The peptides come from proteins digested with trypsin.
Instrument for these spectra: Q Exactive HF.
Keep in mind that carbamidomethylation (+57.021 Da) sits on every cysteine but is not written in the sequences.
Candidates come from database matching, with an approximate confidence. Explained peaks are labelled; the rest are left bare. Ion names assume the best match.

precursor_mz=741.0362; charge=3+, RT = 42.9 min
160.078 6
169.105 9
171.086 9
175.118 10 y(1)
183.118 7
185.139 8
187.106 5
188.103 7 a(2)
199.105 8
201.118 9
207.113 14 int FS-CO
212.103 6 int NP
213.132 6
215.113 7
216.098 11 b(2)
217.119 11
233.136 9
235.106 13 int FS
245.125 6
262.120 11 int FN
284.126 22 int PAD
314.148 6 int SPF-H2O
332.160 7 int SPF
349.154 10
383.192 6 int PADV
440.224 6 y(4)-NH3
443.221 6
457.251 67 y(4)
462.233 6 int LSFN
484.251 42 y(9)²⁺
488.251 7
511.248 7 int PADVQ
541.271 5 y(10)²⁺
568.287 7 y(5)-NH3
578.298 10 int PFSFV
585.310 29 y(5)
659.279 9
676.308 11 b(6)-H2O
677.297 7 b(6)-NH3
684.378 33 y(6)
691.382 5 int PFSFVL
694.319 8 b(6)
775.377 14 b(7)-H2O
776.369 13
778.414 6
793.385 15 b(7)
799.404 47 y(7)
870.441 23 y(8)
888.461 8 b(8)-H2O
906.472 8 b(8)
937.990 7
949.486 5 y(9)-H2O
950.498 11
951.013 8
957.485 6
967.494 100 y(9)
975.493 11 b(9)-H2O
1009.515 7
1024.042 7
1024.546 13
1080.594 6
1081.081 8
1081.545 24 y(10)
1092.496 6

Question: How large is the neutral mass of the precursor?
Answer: 2220.087 Da, found by subtracting 1.00728 from the m/z and multiplying the difference by 3.

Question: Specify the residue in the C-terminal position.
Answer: That is arginine (R).

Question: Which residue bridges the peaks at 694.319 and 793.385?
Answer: The residue mass of valine (V) is 99.068, which matches the gap of 99.066.

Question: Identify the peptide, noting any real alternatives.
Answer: QSPFSFVLSFNPADVQPNAR
P(correct): 99%

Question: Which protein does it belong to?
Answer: Uncharacterized lipoprotein YbaY (ybaY, P77717), residues 96 to 115.

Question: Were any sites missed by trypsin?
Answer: Missed cleavages: none.

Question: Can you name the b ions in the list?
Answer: b2, b6, b7 and b8.

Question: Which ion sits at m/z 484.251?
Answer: m/z 484.251 is labelled y(9)²⁺, which refers to the last 9 residues (PADVQPNAR), charge 2+.